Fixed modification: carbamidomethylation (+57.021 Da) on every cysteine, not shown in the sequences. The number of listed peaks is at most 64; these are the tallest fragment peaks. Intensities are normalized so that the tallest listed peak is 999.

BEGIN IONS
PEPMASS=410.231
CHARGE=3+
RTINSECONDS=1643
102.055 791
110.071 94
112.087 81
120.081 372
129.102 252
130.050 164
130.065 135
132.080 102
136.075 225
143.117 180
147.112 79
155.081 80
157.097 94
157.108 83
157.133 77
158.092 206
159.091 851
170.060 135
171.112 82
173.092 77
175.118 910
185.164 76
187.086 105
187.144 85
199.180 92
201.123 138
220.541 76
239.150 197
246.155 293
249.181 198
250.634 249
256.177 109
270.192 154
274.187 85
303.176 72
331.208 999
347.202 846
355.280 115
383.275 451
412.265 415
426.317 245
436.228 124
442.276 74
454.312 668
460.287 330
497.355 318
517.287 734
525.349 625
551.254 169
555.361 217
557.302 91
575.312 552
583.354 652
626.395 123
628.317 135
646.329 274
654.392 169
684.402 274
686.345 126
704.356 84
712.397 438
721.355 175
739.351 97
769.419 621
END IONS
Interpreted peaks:
102.055 imm(E)
112.087 imm(R-17)
129.102 internal GV-28
157.097 internal GV
157.108 y(1)-18
158.092 y(1)-17
159.091 imm(W)
175.118 y(1)
250.634 y(4)-17^2+
256.177 y(2)-18
270.192 b(2)
274.187 y(2)
331.208 y(3)
355.280 a(3)
383.275 b(3)
426.317 a(4)
454.312 b(4)
517.287 y(4)
555.361 a(5)
583.354 b(5)
628.317 y(5)-18
646.329 y(5)
684.402 a(6)
712.397 b(6)
Candidate peptides:
  RILAEEWGVR, probability 99%
Elemental formula: C55H89N17O15; Theoretical neutral mass: 1227.6724 Da; Intensity explained: 53%; Neutral mass: 1227.671 Da; Order not fixed by the main ion series: R1-I2

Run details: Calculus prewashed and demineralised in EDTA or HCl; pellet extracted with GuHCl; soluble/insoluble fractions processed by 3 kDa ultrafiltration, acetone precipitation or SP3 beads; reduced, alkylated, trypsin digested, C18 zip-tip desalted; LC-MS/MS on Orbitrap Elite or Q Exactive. Sample details: organism: Homo sapiens; material: ancient dental calculus; protein fraction: insoluble (GuHCl). Digested with trypsin.